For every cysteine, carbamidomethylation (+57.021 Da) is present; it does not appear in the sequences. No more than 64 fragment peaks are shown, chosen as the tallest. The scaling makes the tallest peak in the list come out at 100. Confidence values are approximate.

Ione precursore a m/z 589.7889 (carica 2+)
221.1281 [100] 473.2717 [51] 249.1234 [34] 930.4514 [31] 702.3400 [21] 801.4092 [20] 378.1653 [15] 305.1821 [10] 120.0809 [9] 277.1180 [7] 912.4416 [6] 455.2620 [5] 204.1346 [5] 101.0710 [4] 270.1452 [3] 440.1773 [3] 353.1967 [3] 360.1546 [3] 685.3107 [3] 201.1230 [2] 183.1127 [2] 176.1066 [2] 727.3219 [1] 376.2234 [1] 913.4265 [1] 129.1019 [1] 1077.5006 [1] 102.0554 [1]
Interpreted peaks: 204.1346 y2 | 305.1821 y3 | 473.2717 y5 | 702.3400 y7 | 801.4092 y8 | 930.4514 y9 | 249.1234 b2 | 378.1653 b3 | 129.1019 y1-H2O | 455.2620 y5-H2O | 685.3107 y7-NH3 | 912.4416 y9-H2O | 913.4265 y9-NH3 | 360.1546 b3-H2O | 221.1281 a2 | 270.1452 int PAT | 277.1180 int FE | 102.0554 imm E | 120.0809 imm F
Possible identities:
1. TFEVNDPATGK: secure, 99%
Mods: none
Elemental formula: C51H79N13O19
Mass error: +1.5 ppm
Bond coverage: 6 of 10
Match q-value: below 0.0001
Source protein: Succinate-semialdehyde dehydrogenase (SMACR_00212, A0A8S9A7Z7)
Location: 71-81
Protein's organism: Sordaria macrospora
Neutral mass: 1177.563 Da
Residues whose order the peaks leave open: T1-F2, N5-D6, P7-A8, G10-K11

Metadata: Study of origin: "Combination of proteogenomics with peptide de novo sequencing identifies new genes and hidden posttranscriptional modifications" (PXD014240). Taxonomy: Sordaria macrospora. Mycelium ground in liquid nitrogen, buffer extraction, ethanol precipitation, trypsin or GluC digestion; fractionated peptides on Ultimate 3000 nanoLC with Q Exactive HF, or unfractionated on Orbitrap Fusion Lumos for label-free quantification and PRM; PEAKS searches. Conditions of this sample: strain: R19027 (wild type); genotype: wild type; genome: PRJNA391581; material: mycelium; time: 7 days; medium: BMM liquid medium; method: trypsin digestion, pH 8. Protease used: trypsin.